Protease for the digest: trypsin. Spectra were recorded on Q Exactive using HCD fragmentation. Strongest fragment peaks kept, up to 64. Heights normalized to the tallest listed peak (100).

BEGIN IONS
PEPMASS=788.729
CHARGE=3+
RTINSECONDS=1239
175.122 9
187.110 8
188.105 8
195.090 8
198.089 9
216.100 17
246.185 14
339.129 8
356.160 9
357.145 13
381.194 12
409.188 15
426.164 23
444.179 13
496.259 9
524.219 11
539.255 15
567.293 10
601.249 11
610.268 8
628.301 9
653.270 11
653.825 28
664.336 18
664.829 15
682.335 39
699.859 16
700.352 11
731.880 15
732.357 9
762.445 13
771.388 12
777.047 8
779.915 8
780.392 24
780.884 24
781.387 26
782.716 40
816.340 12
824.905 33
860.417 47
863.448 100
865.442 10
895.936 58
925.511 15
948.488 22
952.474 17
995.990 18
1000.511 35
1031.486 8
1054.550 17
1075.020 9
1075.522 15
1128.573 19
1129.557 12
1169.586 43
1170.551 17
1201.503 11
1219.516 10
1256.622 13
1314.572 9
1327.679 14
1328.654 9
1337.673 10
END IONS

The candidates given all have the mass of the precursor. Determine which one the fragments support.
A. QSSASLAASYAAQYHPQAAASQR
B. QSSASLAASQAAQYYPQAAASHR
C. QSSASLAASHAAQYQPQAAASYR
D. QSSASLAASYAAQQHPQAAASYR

Answer: D
A count of matched b and y ions gives 14 for A, 10 for B, 12 for C and 17 for D.

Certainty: 99%
Peak identities: y_1 = 175.122, a_2 = 188.105, b_2-H2O = 198.089, b_2 = 216.100, b_4-H2O = 356.160, b_4-NH3 = 357.145, b_5-NH3 = 444.179, y_4 = 496.259, y_5 = 567.293, b_7-NH3 = 628.301, y_12²⁺ = 664.336, y_13²⁺ = 699.859, y_14²⁺ = 781.387, precursor-H2O³⁺ = 782.716, y_15²⁺ = 824.905, y_16²⁺ = 860.417, y_8 = 863.448, y_17²⁺ = 895.936, y_18²⁺ = 952.474, y_19²⁺ = 995.990, y_9 = 1000.511, y_21²⁺ = 1075.020, y_21²⁺ M+1 = 1075.522, y_10 = 1128.573, y_11 = 1256.622, y_12 = 1327.679